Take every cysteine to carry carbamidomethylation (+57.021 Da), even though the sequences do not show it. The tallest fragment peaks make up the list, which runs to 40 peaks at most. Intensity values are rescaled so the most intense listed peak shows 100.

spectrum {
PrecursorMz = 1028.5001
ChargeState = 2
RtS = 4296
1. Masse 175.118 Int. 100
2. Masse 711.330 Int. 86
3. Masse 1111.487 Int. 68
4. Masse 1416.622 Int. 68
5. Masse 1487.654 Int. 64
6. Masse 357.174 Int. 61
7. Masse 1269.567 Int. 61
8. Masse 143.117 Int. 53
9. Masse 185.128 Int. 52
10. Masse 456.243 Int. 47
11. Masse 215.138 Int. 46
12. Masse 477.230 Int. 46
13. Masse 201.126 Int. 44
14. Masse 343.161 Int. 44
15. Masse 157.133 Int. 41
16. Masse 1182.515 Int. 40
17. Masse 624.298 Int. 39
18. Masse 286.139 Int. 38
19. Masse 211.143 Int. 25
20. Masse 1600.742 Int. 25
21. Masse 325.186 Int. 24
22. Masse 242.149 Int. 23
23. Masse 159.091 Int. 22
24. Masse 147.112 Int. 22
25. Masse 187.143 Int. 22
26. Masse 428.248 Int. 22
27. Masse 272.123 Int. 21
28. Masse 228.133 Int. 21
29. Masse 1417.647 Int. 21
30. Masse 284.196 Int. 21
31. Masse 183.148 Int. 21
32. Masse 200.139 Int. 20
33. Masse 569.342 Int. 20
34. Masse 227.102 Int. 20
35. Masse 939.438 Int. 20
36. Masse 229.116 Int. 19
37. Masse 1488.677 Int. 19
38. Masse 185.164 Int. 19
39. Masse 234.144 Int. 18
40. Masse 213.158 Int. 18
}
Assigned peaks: y1 +K = 147.112, y2 +S = 234.144, y5 +GGE = 477.230, y6 +F = 624.298, y7 +S = 711.330, y9 +EV = 939.438, y11 +GD = 1111.487, y12 +A = 1182.515, y13 +S = 1269.567, y14 +F = 1416.622, y15 +A = 1487.654, y16 +L = 1600.742, b2 +AI = 185.128, b3 +G = 242.149, b4 +D = 357.174, b5 +V = 456.243, a2 = 157.133, a5 = 428.248, internal VL-CO = 185.164, internal VL = 213.158, internal EV = 229.116, internal GDV = 272.123, internal VLA = 284.196, internal IGD = 286.139
Best hit: AIGDVLAFSAGDEVSFGGESK
Confidence: 0.99
Formula: C90H138N22O33; Monoisotopic mass: 2054.9797 Da; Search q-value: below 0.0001; Protein: Ribosomal protein (PTTT1_LOCUS25626, A0A8J9X2Z5); Position in protein: 12-32; Taxon: Phaeodactylum tricornutum; Order taken from the database: A1-I2, G11-D12, E13-V14, G17-E19

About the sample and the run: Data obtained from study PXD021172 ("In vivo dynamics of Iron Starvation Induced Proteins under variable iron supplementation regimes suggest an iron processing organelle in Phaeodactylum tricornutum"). Sample origin: Phaeodactylum tricornutum. Experimental condition: material: cells. Peptides were generated by digestion with trypsin. The mass spectrometer used for acquisition was Q Exactive Plus.